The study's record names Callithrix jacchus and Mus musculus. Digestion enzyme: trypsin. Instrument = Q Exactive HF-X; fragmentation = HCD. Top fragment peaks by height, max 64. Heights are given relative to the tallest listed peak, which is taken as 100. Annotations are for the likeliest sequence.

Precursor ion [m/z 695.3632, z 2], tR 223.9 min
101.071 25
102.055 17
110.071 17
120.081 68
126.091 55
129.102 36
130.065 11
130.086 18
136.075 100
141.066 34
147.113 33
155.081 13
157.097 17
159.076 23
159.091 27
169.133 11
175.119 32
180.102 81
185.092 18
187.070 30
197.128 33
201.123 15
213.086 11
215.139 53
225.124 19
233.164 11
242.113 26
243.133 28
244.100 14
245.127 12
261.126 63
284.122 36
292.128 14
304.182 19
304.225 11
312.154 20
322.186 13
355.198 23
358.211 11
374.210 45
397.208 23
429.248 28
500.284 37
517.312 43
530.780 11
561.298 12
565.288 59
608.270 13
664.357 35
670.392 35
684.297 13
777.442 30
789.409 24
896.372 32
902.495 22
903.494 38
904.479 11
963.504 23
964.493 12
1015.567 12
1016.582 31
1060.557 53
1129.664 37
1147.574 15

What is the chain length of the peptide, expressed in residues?
A total of 12 residues.

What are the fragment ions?
102.055: a1; 120.081: imm F; 159.091: imm W; 175.119: y1; 215.139: a2; 225.124: b2-H2O; 242.113: int SPG; 243.133: b2; 284.122: int PGE; 312.154: b3-H2O; 322.186: y2; 355.198: int LSPG; 397.208: int PGEL; 530.780: y9^2+; 565.288: y4; 664.357: y5; 777.442: y6; 963.504: y8; 1060.557: y9

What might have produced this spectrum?
ELSPGELVGWFR (firm)
Likely co-fragmented peptide: LM[+15.9949]LLLEVISGER/2 at m/z 694.89, with 261.126: b2; 374.210: b3; 561.298: y5; 789.409: y7; 902.495: y8